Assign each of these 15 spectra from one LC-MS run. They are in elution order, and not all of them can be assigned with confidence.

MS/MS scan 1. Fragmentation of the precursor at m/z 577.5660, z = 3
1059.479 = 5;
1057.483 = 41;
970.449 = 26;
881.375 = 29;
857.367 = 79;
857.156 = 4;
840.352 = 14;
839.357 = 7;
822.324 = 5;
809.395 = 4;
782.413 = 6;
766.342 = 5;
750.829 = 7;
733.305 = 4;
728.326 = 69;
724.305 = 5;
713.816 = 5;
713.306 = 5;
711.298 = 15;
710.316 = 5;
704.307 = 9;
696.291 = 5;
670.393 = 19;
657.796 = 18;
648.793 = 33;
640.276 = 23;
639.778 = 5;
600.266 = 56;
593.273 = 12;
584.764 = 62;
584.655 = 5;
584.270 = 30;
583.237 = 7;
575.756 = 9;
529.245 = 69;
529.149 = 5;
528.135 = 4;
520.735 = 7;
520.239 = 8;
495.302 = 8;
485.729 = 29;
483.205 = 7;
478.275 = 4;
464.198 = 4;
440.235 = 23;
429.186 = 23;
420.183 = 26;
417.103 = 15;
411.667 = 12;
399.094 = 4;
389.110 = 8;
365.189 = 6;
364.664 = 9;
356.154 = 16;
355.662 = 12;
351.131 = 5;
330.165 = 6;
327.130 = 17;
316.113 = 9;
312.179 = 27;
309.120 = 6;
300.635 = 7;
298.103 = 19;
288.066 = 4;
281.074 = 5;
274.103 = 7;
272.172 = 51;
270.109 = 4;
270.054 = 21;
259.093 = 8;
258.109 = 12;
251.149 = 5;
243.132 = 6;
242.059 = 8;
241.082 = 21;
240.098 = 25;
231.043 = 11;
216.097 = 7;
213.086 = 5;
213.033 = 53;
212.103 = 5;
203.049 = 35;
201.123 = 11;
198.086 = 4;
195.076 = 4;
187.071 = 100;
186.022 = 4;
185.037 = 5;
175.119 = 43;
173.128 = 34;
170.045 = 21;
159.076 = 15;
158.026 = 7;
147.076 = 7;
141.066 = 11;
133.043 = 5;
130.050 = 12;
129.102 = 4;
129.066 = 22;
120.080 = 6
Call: C(+39.99)SGEEQSLEQC(+57.02)QHR
Match probability: 0.75
Explained peaks: Imm-C(cam) (133.043) | internal GE-CO (159.076) | internal SL-CO (173.128) | y1 (175.119) | internal GE (187.071) | internal QS-H2O (198.086) | internal SL (201.123) | a2 (203.049) | b2-H2O (213.033) | internal QS (216.097) | b2 (231.043) | internal EQ-H2O (240.098) | internal EE-H2O (241.082) | internal LE (243.132) | internal EQ (258.109) | internal EE (259.093) | b3-H2O (270.054) | internal SGE (274.103) | b3 (288.066) | internal GEE-H2O (298.103) | y4++ (300.635) | y2 (312.179) | internal GEE (316.113) | internal SLE (330.165) | y5-NH3++ (356.154) | y5++ (364.664) | a4 (389.110) | b4-H2O (399.094) | b4 (417.103) | y6-H2O++ (420.183) | y6++ (429.186) | y3 (440.235) | y7++ (485.729) | y8-H2O++ (520.239) | y8-NH3++ (520.735) | b5-H2O (528.135) | y8++ (529.245) | y4-NH3 (583.237) | y9-H2O++ (584.270) | y9-NH3++ (584.764) | y9++ (593.273) | y4 (600.266) | y10-H2O++ (648.793) | y10++ (657.796) | y5-NH3 (711.298) | y11-H2O++ (713.306) | y5 (728.326) | y12++ (750.829) | y6-H2O (839.357) | y6 (857.367) | y7 (970.449) | y8 (1057.483)

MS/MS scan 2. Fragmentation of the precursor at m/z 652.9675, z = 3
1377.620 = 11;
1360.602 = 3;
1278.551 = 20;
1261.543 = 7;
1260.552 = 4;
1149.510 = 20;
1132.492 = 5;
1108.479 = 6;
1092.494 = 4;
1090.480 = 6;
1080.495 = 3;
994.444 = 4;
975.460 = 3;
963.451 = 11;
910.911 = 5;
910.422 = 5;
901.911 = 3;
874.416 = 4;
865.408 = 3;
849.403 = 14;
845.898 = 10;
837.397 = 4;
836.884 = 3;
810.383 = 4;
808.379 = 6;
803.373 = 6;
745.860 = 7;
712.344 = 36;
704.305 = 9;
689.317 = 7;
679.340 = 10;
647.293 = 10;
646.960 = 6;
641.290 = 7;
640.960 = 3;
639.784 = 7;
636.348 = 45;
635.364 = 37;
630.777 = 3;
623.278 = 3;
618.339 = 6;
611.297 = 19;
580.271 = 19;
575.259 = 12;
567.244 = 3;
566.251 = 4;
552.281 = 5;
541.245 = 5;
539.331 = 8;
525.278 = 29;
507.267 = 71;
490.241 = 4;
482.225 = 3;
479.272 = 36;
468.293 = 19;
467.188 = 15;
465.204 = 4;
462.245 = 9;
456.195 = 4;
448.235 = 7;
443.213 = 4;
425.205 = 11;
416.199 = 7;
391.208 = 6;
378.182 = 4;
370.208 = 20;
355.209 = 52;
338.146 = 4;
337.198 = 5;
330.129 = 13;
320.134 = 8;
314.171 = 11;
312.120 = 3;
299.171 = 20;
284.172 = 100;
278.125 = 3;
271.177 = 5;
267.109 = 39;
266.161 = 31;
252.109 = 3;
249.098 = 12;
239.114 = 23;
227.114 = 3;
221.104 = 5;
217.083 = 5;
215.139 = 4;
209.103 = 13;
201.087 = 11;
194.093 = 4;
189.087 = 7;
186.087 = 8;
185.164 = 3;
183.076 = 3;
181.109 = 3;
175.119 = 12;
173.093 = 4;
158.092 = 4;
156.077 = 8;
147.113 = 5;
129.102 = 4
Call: HEAEIVEGENHTYC(+57.02)IR
Match probability: 0.99
Molecular formula: C82H125N25O29S | Matched intensity: 42% | Stretches of unproven order: C14-I15
Explained peaks: y1-NH3 (158.092) | y1 (175.119) | a2 (239.114) | b2-H2O (249.098) | b2 (267.109) | y2-NH3 (271.177) | internal EAE-H2O (312.120) | internal AEI (314.171) | b3-H2O (320.134) | internal EAE (330.129) | b3 (338.146) | y6-H2O++ (416.199) | y6++ (425.205) | internal EAEI (443.213) | y3 (448.235) | b4 (467.188) | y7++ (482.225) | a5 (552.281) | y9-H2O++ (566.251) | y9++ (575.259) | b5 (580.271) | y4 (611.297) | b11++ (623.278) | y10-H2O++ (630.777) | y10++ (639.784) | parent-H2O+++ (646.960) | parent-NH3+++ (647.293) | b6 (679.340) | y11++ (689.317) | y5 (712.344) | y12++ (745.860) | b7 (808.379) | y13++ (810.383) | y14-H2O++ (836.884) | y14++ (845.898) | y6 (849.403) | b8 (865.408) | y15-NH3++ (901.911) | y15++ (910.422) | y7 (963.451) | b9 (994.444) | a10 (1080.495) | b10-H2O (1090.480) | y8 (1092.494) | b10 (1108.479) | y9-NH3 (1132.492) | y9 (1149.510) | y10-H2O (1260.552) | y10-NH3 (1261.543) | y10 (1278.551) | y11-NH3 (1360.602) | y11 (1377.620)

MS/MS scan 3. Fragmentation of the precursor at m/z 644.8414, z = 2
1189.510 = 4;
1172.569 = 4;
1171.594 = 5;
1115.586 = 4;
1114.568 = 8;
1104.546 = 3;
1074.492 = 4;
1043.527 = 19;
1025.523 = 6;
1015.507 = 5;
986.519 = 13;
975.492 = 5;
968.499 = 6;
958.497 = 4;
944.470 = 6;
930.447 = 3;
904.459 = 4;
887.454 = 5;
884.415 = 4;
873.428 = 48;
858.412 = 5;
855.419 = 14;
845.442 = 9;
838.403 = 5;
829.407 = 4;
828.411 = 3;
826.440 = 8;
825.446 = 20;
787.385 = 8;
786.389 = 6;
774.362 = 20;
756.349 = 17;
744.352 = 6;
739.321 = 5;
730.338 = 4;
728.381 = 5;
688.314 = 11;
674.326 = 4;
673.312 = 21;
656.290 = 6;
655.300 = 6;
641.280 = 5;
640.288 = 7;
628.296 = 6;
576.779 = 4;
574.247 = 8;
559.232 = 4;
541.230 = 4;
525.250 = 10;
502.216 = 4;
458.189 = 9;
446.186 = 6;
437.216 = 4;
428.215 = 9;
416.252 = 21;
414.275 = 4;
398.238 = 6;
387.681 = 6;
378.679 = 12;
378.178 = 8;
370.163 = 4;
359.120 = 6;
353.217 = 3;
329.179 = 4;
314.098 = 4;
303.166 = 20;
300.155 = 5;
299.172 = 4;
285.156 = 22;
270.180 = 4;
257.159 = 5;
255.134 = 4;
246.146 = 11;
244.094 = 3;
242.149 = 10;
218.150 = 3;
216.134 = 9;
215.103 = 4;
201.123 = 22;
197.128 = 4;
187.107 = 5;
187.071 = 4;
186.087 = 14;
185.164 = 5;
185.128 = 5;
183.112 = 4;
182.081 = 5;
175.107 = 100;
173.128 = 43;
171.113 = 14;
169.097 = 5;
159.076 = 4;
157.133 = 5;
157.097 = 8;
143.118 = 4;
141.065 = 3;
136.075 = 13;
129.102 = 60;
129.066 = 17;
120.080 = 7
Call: SKDDQVTVIGAGV
Match probability: 0.99
Molecular formula: C54H93N15O21 | Matched intensity: 61% | Stretches of unproven order: S1-K2
Explained peaks: internal GA (129.066) | internal IG-CO (143.118) | y2-H2O (157.097) | internal IG (171.113) | internal VT-CO (173.128) | y2 (175.107) | internal VT-H2O (183.112) | internal GAG (186.087) | internal VT (201.123) | b2 (216.134) | internal IGA (242.149) | internal DQ (244.094) | y3 (246.146) | internal VIG (270.180) | y4-H2O (285.156) | internal IGAG (299.172) | y4 (303.166) | internal QVT (329.179) | internal DDQ (359.120) | b7-H2O++ (378.679) | b7++ (387.681) | y5 (416.252) | b8-H2O++ (428.215) | b8++ (437.216) | b4 (446.186) | internal DDQV (458.189) | b5 (574.247) | b6-H2O (655.300) | b6-NH3 (656.290) | b6 (673.312) | b7-H2O (756.349) | b7 (774.362) | b8-H2O (855.419) | b8 (873.428) | b9-H2O (968.499) | b9 (986.519) | b10-H2O (1025.523) | b10 (1043.527) | b11 (1114.568) | b12 (1171.594)

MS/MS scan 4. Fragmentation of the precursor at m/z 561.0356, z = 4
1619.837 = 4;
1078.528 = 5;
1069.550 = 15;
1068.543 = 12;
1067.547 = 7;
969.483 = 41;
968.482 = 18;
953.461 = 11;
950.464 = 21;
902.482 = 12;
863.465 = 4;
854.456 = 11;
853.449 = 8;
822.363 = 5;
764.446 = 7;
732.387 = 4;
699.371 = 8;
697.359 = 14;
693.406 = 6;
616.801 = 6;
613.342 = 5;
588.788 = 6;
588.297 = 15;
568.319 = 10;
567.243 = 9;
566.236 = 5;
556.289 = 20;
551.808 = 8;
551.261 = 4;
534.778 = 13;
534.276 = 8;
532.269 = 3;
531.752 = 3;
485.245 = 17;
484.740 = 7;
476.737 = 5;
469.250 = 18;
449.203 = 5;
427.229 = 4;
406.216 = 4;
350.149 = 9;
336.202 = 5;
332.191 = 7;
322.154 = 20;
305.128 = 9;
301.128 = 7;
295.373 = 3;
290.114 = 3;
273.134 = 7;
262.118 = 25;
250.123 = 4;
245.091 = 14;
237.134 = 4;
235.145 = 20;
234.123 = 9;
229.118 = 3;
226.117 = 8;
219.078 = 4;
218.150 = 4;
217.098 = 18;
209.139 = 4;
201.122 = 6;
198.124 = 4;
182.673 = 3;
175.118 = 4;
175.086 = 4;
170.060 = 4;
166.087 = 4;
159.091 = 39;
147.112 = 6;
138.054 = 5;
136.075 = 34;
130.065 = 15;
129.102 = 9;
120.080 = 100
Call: HVVYGPWNLPQSSYSHLTR
Match probability: 0.98
Molecular formula: C103H149N29O28 | Matched intensity: 21% | Stretches of unproven order: H1-V2, Y4-G5, P6-N8, S12-Y14, S15-T18
Explained peaks: Imm-Y (136.075) | Imm-W (159.091) | y1 (175.118) | a2 (209.139) | b2 (237.134) | b3 (336.202) | b5 (556.289) | y10++ (588.297) | y5 (613.342) | y8 (950.464) | b8 (953.461) | y9 (1078.528)

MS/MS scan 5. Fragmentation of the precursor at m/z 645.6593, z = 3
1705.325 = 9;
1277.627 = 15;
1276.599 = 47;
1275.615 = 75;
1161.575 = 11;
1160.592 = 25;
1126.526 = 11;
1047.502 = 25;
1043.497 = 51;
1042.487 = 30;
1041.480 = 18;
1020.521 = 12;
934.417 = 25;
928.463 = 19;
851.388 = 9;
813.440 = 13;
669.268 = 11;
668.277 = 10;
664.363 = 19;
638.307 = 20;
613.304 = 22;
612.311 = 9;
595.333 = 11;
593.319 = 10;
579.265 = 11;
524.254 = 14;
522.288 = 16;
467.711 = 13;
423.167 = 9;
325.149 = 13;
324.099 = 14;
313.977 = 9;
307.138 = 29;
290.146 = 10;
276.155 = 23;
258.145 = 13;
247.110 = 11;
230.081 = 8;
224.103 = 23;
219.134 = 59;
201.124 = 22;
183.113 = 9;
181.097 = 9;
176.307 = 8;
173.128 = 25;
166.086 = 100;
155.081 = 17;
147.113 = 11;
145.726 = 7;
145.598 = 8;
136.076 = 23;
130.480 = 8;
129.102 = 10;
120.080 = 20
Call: YC(+57.02)VRPNSGIIDPGSTVTV
Match probability: 0.90
Molecular formula: C83H135N23O28S | Matched intensity: 33% | Stretches of unproven order: Y1-C2, P5-G8, P12-V16, T17-V18
Explained peaks: Imm-Y (136.076) | y2-H2O (201.124) | y2 (219.134) | internal SGI (258.145) | b2 (324.099) | b3 (423.167) | b8++ (467.711) | b9++ (524.254) | b4 (579.265) | b11++ (638.307) | b8 (934.417) | b9 (1047.502) | b10 (1160.592) | b11 (1275.615)

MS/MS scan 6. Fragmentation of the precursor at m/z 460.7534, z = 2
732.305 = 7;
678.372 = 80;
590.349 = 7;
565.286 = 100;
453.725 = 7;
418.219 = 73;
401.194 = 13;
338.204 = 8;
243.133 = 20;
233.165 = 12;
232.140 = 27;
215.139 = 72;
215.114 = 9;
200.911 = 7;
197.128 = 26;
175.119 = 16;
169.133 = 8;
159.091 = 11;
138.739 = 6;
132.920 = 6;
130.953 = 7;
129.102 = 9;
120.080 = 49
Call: ELLFWGR
Match probability: 0.99
Molecular formula: C45H65N11O10 | Matched intensity: 83% | Stretches of unproven order: E1-L2
Explained peaks: Imm-F (120.080) | Imm-W (159.091) | y1 (175.119) | y2-NH3 (215.114) | a2 (215.139) | y2 (232.140) | b2 (243.133) | b3-H2O (338.204) | y3-NH3 (401.194) | y3 (418.219) | y4 (565.286) | y5 (678.372)

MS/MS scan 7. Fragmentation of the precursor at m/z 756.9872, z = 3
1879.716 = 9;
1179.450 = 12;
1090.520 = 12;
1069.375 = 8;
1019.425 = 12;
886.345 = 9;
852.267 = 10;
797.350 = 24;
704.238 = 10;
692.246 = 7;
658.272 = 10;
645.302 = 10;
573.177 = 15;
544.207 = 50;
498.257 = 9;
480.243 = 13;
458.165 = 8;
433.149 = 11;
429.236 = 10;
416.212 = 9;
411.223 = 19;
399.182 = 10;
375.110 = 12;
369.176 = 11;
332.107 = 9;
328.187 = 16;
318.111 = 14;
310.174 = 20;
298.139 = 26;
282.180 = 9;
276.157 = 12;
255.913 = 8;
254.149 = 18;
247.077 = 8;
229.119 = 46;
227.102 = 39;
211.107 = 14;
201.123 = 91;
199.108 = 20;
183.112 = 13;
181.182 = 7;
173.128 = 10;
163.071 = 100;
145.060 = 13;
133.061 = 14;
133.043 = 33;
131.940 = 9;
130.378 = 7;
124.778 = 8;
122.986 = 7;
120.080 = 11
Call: EVVTSEDGSDC(+57.02)PEAMDLGTLSG
Match probability: 0.90
Molecular formula: C90H145N23O41S2 | Matched intensity: 68% | Stretches of unproven order: E1-V2, S5-E6, D7-D10, P12-T19, S21-G22
Explained peaks: Imm-C(cam) (133.043) | y2-H2O (145.060) | y2 (163.071) | internal PE-CO (199.108) | a2 (201.123) | b2-H2O (211.107) | internal PE (227.102) | b2 (229.119) | internal MD (247.077) | y3 (276.157) | internal PEA (298.139) | b3-H2O (310.174) | internal AMD (318.111) | b3 (328.187) | internal SED (332.107) | b4-H2O (411.223) | y5-H2O (416.212) | b4 (429.236) | b5-H2O (498.257) | internal PEAMD (544.207) | b6 (645.302) | b10 (1019.425) | y11 (1090.520) | b11 (1179.450)

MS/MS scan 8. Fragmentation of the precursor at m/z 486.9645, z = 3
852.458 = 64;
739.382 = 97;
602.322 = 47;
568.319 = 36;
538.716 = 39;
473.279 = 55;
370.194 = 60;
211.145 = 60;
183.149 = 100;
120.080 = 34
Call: LPLALVLHELGAGR
Match probability: 0.90
Molecular formula: C67H115N19O17 | Matched intensity: 82% | Stretches of unproven order: L1-P2, L3-V6, L10-R14
Explained peaks: a2 (183.149) | b2 (211.145) | y7++ (370.194) | y5 (473.279) | y6 (602.322) | y7 (739.382) | y8 (852.458)

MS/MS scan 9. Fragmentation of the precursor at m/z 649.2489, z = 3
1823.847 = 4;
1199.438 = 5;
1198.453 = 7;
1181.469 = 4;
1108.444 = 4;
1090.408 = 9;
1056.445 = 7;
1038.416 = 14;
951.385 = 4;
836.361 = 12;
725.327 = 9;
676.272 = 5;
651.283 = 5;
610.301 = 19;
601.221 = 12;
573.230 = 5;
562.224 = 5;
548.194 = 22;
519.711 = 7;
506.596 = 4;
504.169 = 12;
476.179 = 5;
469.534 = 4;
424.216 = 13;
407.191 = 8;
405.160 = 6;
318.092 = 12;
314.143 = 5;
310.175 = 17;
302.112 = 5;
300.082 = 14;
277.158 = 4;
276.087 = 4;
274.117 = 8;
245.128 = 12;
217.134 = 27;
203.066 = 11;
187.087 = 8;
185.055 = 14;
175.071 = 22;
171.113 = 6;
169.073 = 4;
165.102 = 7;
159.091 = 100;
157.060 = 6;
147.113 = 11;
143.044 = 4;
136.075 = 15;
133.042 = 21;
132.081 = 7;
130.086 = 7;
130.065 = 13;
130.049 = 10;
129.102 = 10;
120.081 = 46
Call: DSDWPFC(+57.02)SDE(-18.01)DWNYK
Match probability: 0.50
Competing matches: DSDWPFC(+57.02)SD(-18.01)EDWNYK - 0.30
Too few site-determining ions to place the modification firmly.
Explained peaks (best match): Imm-F (120.081) | y1-H2O (129.102) | y1-NH3 (130.086) | Imm-C(cam) (133.042) | Imm-Y (136.075) | y1 (147.113) | Imm-W (159.091) | a2 (175.071) | b2-H2O (185.055) | b2 (203.066) | internal PF-CO (217.134) | internal PF (245.128) | internal DW-CO (274.117) | b3-H2O (300.082) | internal DW (302.112) | y2 (310.175) | b3 (318.092) | internal PFC(+57.02) (405.160) | y3-NH3 (407.191) | y3 (424.216) | a4 (476.179) | b4 (504.169) | y8++ (519.711) | a5 (573.230) | b5 (601.221) | y4 (610.301) | y5 (725.327) | y6 (836.361) | y7 (951.385) | y8 (1038.416) | y9 (1198.453)

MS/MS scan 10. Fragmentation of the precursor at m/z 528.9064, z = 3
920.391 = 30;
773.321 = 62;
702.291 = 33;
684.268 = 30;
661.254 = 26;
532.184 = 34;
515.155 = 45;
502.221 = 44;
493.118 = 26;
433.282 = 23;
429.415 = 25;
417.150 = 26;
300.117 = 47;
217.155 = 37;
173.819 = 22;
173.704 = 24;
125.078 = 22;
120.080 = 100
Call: QC(+57.02)QDLGAFTESMVV
Match probability: 0.90
Molecular formula: C66H105N17O24S2 | Matched intensity: 60% | Stretches of unproven order: Q1-Q3, L5-G6, T9-M12
Explained peaks: Imm-F (120.080) | y2 (217.155) | b3 (417.150) | b4-NH3 (515.155) | b4 (532.184) | b6-H2O (684.268) | b6 (702.291) | b7 (773.321) | b8 (920.391)

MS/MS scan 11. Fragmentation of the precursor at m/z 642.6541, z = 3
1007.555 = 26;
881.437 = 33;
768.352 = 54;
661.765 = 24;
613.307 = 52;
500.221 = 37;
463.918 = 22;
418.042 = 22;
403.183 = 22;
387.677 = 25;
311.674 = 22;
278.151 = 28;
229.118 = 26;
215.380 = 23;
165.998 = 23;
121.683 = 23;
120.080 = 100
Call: NTFHIPSFTIDFVEMK
Match probability: 0.90
Molecular formula: C90H132N20O25S | Matched intensity: 59% | Stretches of unproven order: N1-H4, P6-T9, D11-E14, M15-K16
Explained peaks: Imm-F (120.080) | internal ID (229.118) | y2 (278.151) | b4 (500.221) | b5 (613.307) | y6 (768.352) | y7 (881.437)

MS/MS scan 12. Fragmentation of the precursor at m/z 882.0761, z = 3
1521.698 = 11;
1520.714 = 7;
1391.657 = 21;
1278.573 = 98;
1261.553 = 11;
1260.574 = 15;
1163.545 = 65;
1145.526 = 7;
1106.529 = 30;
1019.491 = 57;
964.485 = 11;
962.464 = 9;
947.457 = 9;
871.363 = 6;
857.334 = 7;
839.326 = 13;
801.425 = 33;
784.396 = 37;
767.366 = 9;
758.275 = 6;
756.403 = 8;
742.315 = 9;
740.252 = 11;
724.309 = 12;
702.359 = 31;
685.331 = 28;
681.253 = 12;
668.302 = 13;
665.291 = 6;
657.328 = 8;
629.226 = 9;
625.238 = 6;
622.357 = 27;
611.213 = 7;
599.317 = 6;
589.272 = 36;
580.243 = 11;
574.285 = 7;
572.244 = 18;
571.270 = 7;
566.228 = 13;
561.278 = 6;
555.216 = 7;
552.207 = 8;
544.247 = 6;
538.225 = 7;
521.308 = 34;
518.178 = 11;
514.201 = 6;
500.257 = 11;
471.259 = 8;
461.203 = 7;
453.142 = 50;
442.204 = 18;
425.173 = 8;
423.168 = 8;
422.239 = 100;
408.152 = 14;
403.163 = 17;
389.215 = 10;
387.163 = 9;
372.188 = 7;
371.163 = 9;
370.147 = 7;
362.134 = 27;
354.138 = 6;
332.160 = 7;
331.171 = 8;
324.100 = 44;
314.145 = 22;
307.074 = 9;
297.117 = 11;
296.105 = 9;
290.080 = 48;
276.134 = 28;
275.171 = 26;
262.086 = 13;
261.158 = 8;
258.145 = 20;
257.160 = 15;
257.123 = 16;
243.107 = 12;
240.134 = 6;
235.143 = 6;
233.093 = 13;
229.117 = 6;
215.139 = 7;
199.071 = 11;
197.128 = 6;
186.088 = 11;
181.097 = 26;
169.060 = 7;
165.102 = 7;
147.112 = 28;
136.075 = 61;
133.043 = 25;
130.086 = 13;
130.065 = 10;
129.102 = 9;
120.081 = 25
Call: ANQQFLVYC(+57.02)EIDGSGN(-17.03)GWTVFQK
Match probability: 0.70
Explained peaks: Imm-F (120.081) | y1-H2O (129.102) | y1-NH3 (130.086) | Imm-C(cam) (133.043) | Imm-Y (136.075) | y1 (147.112) | b2-NH3 (169.060) | b2 (186.088) | internal ID (229.117) | internal NQ (243.107) | internal QQ (257.123) | y2-H2O (257.160) | y2-NH3 (258.145) | y4++ (261.158) | internal C(+57.02)E-CO (262.086) | y2 (275.171) | internal QF (276.134) | internal C(+57.02)E (290.080) | internal YC(+57.02)-CO (296.105) | b3-NH3 (297.117) | b3 (314.145) | internal YC(+57.02) (324.100) | internal QFL (389.215) | internal C(+57.02)EI (403.163) | y3 (422.239) | internal VYC(+57.02) (423.168) | b4-NH3 (425.173) | b4 (442.204) | internal YC(+57.02)E (453.142) | y4 (521.308) | a5 (561.278) | internal YC(+57.02)EI (566.228) | b5-NH3 (572.244) | b5 (589.272) | y5 (622.357) | b6-NH3 (685.331) | b6 (702.359) | b7-NH3 (784.396) | b7 (801.425) | b8-NH3 (947.457) | y8 (962.464) | b8 (964.485) | y9 (1019.491) | y10 (1106.529) | y11-H2O (1145.526) | y11 (1163.545) | y12-H2O (1260.574) | y12-NH3 (1261.553) | y12 (1278.573) | y13 (1391.657) | y14 (1520.714)

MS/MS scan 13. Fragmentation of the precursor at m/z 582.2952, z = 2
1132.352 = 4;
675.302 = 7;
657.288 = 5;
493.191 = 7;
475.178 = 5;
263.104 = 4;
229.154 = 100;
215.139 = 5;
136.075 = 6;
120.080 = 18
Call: ETFDVTLEPL
Match probability: 0.60
Explained peaks: Imm-F (120.080) | internal TL (215.139) | y2 (229.154) | internal FD (263.104) | b4-H2O (475.178) | b4 (493.191) | b6-H2O (675.302)

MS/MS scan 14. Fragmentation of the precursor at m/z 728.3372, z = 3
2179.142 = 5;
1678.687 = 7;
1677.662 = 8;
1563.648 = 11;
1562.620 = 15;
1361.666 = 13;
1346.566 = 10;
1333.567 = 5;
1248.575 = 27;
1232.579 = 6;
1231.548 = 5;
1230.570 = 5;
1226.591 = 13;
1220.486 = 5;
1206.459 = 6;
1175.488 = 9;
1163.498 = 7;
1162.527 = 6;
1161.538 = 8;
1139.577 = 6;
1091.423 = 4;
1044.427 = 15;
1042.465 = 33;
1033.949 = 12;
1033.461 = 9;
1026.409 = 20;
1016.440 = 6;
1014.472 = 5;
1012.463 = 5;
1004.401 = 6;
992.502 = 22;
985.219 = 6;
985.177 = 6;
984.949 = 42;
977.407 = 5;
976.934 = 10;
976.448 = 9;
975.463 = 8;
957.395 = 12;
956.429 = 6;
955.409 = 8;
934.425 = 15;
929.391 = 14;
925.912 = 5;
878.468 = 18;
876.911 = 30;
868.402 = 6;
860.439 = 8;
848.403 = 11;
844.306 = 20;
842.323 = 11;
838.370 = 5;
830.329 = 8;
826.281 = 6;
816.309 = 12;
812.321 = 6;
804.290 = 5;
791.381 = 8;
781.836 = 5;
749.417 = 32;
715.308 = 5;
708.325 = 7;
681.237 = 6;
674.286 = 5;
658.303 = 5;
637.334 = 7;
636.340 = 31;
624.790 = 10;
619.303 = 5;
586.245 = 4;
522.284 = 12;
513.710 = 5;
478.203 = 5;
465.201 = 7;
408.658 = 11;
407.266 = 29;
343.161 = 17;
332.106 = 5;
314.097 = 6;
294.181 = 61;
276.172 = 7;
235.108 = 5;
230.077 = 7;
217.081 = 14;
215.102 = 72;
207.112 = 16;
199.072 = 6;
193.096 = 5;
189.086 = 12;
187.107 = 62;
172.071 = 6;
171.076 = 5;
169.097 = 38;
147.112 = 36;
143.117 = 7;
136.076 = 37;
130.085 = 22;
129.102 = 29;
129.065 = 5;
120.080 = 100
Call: unassigned

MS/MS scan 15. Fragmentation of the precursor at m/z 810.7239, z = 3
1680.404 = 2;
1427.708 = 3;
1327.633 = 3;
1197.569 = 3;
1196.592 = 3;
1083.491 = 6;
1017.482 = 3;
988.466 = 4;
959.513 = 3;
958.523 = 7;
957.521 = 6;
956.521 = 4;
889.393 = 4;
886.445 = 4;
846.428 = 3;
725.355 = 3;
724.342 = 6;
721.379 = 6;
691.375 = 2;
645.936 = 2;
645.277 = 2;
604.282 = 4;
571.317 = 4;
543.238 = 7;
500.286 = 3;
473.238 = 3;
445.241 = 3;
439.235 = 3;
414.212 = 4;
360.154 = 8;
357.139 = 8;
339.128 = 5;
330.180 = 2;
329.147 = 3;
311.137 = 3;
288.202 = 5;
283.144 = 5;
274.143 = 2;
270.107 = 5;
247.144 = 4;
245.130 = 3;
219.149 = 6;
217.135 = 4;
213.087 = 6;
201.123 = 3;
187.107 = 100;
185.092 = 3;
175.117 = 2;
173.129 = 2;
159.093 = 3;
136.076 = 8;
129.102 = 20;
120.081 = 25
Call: YFKPGMPFDLMVFVTNPDGSPA
Match probability: 0.90
Molecular formula: C114H164N24O31S2 | Matched intensity: 66% | Stretches of unproven order: Y1-F2, P4-M6, P7-D9, V12-N16, P17-G19, P21-A22
Explained peaks: Imm-F (120.081) | Imm-Y (136.076) | internal VT-CO (173.129) | internal SP (185.092) | y2 (187.107) | internal VT (201.123) | internal PD (213.087) | internal PF-CO (217.135) | internal VF-CO (219.149) | internal PF (245.130) | internal VF (247.144) | internal PDG (270.107) | y3 (274.143) | a2 (283.144) | b2 (311.137) | internal PDGS (357.139) | internal PFD (360.154) | b3 (439.235) | internal PFDL (473.238) | y6 (543.238) | internal PFDLM (604.282) | b6 (724.342) | b9 (1083.491) | b10 (1196.592) | b11 (1327.633)

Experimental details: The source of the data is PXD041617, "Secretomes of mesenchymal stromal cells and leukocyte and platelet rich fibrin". Sample species: Homo sapiens. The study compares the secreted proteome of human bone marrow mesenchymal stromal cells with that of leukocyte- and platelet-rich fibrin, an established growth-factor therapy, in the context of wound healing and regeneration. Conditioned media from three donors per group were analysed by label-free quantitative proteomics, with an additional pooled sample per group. Experimental condition: material: L-PRF conditioned medium; extract: conditioned medium, 3 kDa ultrafiltration. Protein cleavage by trypsin. How were the spectra acquired? On LTQ Orbitrap Elite, using HCD.